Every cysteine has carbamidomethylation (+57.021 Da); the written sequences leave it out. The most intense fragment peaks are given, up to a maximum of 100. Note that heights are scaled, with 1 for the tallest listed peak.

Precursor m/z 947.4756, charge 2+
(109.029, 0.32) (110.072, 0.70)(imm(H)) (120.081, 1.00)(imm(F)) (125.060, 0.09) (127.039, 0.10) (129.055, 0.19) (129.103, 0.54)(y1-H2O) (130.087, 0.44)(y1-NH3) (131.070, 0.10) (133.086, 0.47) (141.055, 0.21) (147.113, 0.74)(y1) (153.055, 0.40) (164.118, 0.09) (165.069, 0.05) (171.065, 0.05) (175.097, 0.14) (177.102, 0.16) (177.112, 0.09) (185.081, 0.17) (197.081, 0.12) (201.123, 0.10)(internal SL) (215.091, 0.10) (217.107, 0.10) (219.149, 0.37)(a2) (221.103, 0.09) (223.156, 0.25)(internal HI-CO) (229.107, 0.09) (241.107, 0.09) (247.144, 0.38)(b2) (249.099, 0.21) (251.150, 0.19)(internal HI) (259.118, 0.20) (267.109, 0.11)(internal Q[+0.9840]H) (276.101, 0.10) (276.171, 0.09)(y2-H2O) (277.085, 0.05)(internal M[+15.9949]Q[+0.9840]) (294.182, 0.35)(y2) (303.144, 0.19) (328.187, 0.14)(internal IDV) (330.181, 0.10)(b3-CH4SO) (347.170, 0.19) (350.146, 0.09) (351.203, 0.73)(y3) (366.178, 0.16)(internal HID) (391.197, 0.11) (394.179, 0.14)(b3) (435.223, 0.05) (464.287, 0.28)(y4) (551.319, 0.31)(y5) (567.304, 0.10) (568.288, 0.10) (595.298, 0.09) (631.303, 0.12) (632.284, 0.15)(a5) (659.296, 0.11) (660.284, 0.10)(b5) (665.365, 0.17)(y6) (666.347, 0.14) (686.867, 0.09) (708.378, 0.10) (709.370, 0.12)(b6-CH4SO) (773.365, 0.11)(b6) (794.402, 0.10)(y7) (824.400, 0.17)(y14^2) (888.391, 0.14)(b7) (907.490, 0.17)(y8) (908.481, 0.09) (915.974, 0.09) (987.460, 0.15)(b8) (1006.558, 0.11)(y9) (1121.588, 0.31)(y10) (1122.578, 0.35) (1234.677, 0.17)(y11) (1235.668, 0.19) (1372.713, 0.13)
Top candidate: VFM[+15.9949]Q[+0.9840]HIDVLENSLGFK 30%
Measured neutral mass: 1892.937 Da

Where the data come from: Organism of origin: Rattus norvegicus. Sample details: method: nanoLC-MS/MS, data-dependent acquisition, label-free. Proteins were proteolysed with trypsin.